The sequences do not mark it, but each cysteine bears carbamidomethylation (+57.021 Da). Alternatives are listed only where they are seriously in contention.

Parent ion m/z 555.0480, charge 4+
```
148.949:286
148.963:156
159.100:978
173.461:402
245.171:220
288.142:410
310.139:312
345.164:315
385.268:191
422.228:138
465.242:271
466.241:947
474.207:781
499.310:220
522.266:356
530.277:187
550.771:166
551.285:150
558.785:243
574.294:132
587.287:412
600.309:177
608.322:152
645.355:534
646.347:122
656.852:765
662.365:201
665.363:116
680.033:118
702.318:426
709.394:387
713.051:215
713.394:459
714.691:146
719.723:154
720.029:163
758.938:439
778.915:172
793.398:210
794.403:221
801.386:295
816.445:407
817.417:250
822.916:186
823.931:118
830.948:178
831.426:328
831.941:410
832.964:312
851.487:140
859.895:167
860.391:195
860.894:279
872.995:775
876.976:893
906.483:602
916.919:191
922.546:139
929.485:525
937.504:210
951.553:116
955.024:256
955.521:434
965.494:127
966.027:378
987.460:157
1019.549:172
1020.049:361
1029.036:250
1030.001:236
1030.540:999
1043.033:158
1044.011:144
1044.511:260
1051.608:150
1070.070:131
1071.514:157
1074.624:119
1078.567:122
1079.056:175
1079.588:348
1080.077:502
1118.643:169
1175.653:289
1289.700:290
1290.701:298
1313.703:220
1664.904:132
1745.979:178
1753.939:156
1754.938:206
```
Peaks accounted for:
159.10,z1
288.14,z2
345.16,z3
474.21,z4
587.29,z5
702.32,z6
801.39,z7
929.49,z8
465.24,z8++
522.27,z9++
550.77,z10++
600.31,z11++
656.85,z12++
713.39,z13++
778.92,z14++
876.98,z16++
955.02,z17++
1019.55,z18++
680.03,z18+++
310.14,c2
466.24,c3
662.37,c5
793.40,c6
906.48,c7
1118.64,c9
1175.65,c10
1289.70,c11
645.36,c11++
709.39,c12++
758.94,c13++
816.45,c14++
873.00,c15++
937.50,c16++
966.03,c17++
1030.54,c18++
1313.70,z12+H
1753.94,z16+H
955.52,z17++ isotope
1020.05,z18++ isotope
1290.70,c11 isotope
1754.94,z16+H isotope
Hits:
- YERVPMILVGNKVDLEGER	99%
Mass error: +0.3 ppm; Share of listed intensity explained: 63%; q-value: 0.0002; Species: Mus musculus; Stretches of unproven order: V4-P5

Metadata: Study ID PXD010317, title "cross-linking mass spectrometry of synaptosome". Source organism: Mus musculus. Sample conditions: run type: fraction series; strain: C57BL/6; material: hippocampus; extract: synaptosome fraction; treatment: DSSO cross-linking; fraction: SCX fraction 19. The digesting enzyme was trypsin. The spectra come from LTQ Orbitrap Elite, and fragmentation was by ETD.